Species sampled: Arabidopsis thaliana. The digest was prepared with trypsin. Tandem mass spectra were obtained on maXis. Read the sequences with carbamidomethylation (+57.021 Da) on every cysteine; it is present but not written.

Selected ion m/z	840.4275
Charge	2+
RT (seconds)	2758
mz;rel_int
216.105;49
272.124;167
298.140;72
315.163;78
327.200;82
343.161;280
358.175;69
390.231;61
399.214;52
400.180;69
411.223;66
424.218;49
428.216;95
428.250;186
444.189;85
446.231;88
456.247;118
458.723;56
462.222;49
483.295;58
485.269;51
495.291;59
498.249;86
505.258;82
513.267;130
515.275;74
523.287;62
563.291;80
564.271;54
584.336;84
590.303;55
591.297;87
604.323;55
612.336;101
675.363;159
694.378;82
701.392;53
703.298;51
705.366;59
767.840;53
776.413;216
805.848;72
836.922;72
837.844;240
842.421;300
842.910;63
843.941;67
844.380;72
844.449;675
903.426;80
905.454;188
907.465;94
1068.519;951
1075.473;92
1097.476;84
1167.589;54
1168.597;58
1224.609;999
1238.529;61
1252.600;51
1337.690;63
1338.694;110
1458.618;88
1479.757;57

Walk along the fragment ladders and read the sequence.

A neutral mass of 1678.840 Da follows from the precursor at m/z 840.4275 with charge 2+.

y series, reading in from the C-terminus, initial value water plus a proton (19.018):
y? 390.231: +371.213 = residues left unassigned
y? 505.258: +115.027 = D
y? 604.323: +99.065 = V
y? 675.363: +71.040 = A
y? 776.413: +101.050 = T
y? 905.454: +129.041 = E
y? 1068.519: +163.065 = Y
y? 1167.589: +99.070 = V
y? 1224.609: +57.020 = G
y? 1337.690: +113.081 = L/I
y? 1479.757: +142.067 = maybe A + A
Last y ion to MH+: 200.09 = maybe A + E; order not shown

Series: b; read from: N-terminus; start: a proton (1.007):
b? 272.124: +271.117 = maybe D + R; order not shown
b? 343.161: +71.037 = A
b? 456.247: +113.086 = L/I
b? 513.267: +57.020 = G
b? 612.336: +99.069 = V

From b 272.124, y 1479.757 and the neutral mass: 71.03 = A

Together the steps give [200.09]AALGVYETAVD[371.213], with each open stretch written as its mass. I and L are not distinguished.

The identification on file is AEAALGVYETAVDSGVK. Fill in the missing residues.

200.09: AE, 200.080 by calculation
371.213: SGVK, 371.217 by calculation
Calculated mass 1678.841 Da; observed 1678.840 Da.

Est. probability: 0.99
Assigned peaks: 272.124 (b3), 315.163 (a4), 343.161 (b4), 390.231 (y4), 428.250 (a5), 456.247 (b5), 485.269 (a6), 505.258 (y5), 513.267 (b6), 584.336 (a7), 604.323 (y6), 612.336 (b7), 675.363 (y7), 776.413 (y8), 905.454 (y9), 1068.519 (y10), 1167.589 (y11), 1168.597 (y11 isotope), 1224.609 (y12), 1337.690 (y13), 1479.757 (y15)